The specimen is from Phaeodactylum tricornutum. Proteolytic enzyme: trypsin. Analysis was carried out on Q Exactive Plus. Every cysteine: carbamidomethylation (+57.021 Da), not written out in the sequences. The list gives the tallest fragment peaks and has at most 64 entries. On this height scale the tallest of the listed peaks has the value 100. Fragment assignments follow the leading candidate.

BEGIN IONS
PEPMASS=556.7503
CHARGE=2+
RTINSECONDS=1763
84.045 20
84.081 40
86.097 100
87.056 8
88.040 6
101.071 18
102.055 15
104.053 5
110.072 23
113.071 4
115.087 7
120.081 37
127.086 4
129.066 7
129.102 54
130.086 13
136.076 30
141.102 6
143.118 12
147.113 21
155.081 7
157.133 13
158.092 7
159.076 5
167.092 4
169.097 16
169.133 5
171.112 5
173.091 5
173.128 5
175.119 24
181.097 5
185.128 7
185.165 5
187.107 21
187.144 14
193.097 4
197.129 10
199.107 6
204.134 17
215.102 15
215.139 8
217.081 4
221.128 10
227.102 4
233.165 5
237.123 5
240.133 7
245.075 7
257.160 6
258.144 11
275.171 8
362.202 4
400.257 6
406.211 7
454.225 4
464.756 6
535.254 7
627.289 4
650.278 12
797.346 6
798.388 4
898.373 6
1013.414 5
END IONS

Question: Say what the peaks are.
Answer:
| m/z | ion |
|---|---|
| 147.113 | y1+ +K |
| 275.171 | y2+ +Q |
| 406.211 | y3+ +M |
| 535.254 | y4+ +E |
| 650.278 | y5+ +D |
| 797.346 | y6+ +F |
| 1013.414 | y8+ +DT |
| 215.102 | b2+ +VD |
| 129.102 | y1-H2O+ |
| 130.086 | y1-NH3+ |
| 257.160 | y2-H2O+ |
| 258.144 | y2-NH3+ |
| 187.107 | a2+ |
| 84.045 | immonium E-H2O |
| 84.081 | immonium K-NH3 |
| 88.040 | immonium D |
| 101.071 | immonium Q |
| 102.055 | immonium E |
| 104.053 | immonium M |
| 120.081 | immonium F |

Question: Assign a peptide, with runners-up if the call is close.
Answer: VDTFDEMQK
Confidence: 0.99
Other possibilities: none found

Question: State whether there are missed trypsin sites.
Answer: There are none.

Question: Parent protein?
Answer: Acetyl-coa carboxylase (ACC1, B7G7S4), residues 373 to 381.

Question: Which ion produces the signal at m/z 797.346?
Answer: The m/z 797.346 peak is y6+, meaning the last 6 residues (FDEMQK), charge 1+.

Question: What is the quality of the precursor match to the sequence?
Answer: The error is +0.4 ppm relative to the theoretical m/z of 556.7501.